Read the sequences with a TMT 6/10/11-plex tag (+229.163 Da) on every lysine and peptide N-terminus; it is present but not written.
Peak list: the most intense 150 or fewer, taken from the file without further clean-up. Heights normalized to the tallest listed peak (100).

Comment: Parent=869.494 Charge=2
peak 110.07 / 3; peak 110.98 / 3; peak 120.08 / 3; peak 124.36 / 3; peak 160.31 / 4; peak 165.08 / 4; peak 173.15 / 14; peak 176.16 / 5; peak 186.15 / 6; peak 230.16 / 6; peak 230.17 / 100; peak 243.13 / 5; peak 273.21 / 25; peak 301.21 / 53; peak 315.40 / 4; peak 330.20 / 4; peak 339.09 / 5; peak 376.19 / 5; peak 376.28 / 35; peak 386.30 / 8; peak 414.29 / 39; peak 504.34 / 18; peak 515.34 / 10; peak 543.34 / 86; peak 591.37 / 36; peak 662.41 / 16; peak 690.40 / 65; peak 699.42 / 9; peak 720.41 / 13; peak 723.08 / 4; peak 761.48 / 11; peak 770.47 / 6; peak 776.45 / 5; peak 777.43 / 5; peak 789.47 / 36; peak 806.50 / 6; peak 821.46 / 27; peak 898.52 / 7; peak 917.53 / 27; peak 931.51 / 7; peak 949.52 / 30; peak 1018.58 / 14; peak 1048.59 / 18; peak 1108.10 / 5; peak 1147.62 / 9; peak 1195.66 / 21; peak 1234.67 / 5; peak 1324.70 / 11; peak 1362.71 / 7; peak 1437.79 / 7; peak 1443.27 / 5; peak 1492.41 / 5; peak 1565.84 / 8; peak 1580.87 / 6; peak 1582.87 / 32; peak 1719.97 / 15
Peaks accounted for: 376.28: y1 +K, 504.34: y2 +Q, 591.37: y3 +S, 720.41: y4 +E, 821.46: y5 +T, 949.52: y6 +Q, 1048.59: y7 +V, 1195.66: y8 +F, 1324.70: y9 +E, 1437.79: y10 +L, 301.21: b1 +A, 414.29: b2 +L, 543.34: b3 +E, 690.40: b4 +F, 789.47: b5 +V, 917.53: b6 +Q, 1018.58: b7 +T, 1147.62: b8 +E, 1234.67: b9 +S, 1362.71: b10 +Q, 931.51: y6-18, 273.21: a1, 386.30: a2, 515.34: a3, 662.41: a4, 761.48: a5, 243.13: internal LE, 376.19: internal EFV, 120.08: immonium F, 230.17: tag ion
Possible identities:
1) ALEFVQTESQK: 99%
PTMs: only the fixed ones | Formula: C72[13C]8H130N16[15N]2O24 | Intensity explained: 81% | Bonds covered: 10 of 10 | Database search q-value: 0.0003 | Residues whose order the peaks leave open: none

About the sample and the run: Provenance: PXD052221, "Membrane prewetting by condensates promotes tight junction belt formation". This one is from Canis lupus familiaris. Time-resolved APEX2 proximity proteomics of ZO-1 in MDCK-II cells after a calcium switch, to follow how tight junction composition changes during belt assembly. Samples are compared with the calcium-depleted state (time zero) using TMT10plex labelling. The sample: strain: MDCK-II. Protease for the digest: trypsin. Acquired on Orbitrap Fusion Lumos.